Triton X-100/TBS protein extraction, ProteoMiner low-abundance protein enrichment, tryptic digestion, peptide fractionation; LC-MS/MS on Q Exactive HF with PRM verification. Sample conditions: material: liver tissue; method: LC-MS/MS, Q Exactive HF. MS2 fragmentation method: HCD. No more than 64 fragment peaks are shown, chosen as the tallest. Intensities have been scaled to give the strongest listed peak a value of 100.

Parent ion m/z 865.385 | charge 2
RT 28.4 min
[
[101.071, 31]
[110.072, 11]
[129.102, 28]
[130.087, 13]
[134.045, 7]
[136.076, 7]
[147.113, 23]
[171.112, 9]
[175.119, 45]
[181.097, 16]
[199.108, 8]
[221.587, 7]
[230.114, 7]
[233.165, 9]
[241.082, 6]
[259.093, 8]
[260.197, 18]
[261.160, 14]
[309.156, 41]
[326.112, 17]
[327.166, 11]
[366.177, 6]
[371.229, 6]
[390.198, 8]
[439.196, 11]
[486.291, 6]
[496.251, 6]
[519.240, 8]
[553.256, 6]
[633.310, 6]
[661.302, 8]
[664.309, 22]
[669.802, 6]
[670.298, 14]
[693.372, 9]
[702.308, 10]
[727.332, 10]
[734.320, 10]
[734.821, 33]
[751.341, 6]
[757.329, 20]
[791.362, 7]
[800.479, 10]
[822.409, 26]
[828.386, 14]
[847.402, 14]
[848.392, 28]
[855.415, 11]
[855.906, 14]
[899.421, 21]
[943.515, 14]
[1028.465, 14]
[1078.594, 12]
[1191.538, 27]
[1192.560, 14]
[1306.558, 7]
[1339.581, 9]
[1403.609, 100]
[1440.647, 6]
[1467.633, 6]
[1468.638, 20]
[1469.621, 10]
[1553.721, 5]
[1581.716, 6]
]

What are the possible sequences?
PTQPDYEATSQSYSR
ID confidence: very high

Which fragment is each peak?
Q immonium at 101.071 | Y immonium at 136.076 | a2 at 171.112 | y1 at 175.119 | b2-H2O at 181.097 | b2 at 199.108 | int(TQ) at 230.114 | b3-H2O at 309.156 | b3 at 327.166 | b6 at 702.308 | y6 at 727.332 | y13-H2O++ at 757.329 | y7 at 828.386 | y8 at 899.421 | y9 at 1028.465 | y10 at 1191.538 | y11 at 1306.558 | y12 at 1403.609